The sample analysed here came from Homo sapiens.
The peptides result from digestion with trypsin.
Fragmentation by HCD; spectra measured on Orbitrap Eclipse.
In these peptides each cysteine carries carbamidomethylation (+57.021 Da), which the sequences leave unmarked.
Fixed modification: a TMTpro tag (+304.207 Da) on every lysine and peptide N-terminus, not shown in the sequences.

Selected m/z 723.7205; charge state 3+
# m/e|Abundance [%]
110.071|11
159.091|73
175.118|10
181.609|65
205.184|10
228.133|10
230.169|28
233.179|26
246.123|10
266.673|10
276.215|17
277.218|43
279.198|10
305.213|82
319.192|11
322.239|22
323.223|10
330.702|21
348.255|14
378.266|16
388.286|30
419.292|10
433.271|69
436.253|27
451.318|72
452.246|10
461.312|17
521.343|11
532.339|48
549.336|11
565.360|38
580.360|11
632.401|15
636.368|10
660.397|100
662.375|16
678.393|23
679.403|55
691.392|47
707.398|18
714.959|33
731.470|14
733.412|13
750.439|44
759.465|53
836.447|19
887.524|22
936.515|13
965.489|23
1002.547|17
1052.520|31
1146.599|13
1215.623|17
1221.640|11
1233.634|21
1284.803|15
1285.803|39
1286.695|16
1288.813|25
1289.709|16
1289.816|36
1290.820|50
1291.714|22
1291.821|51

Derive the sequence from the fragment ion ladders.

Given a precursor m/z of 723.7205 and a charge of 3+, the neutral mass equals 2168.140 Da.

For the y series, read from the C-terminus and start from water plus a proton (19.018):
y1 451.318: +432.300 = K(+304.21)
y2 565.360: +114.042 = N
y3 679.403: +114.043 = N
y4 750.439: +71.036 = A
y5 936.515: +186.076 = W
Subtract the last y ion from the whole peptide (MH+): 1232.63 = a gap (residues unknown)

b series | from N-terminus | start H+ (1.007):
b1 433.271: +432.264 = Q with the terminal +304.21
b2 532.339: +99.068 = V
b3 660.397: +128.058 = Q
b4 759.465: +99.068 = V
b5 887.524: +128.059 = Q
b6 1002.547: +115.023 = D
b8 1146.599: +144.052 = a gap (could be G + S, in either order)
b9 1233.634: +87.035 = S

Reading, N- to C-terminus: QVQVQD(144.052 Da)SWANNK (unresolved stretches are given as masses).

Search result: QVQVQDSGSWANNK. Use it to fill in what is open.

SG accounts for the 144.052 gap (calc. 144.053).
The peptide's calculated mass is 2168.147 Da.

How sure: near certain
Peak identities: 159.09 -> imm. W | 305.21 -> whole tag | 433.27 -> b1 | 451.32 -> y1 | 532.34 -> b2 | 565.36 -> y2 | 632.40 -> a3 | 660.40 -> b3 | 662.38 -> y3-NH3 | 679.40 -> y3 | 731.47 -> a4 | 733.41 -> y4-NH3 | 750.44 -> y4 | 759.47 -> b4 | 887.52 -> b5 | 936.52 -> y5 | 1002.55 -> b6 | 1146.60 -> b8 | 1215.62 -> b9-H2O | 1233.63 -> b9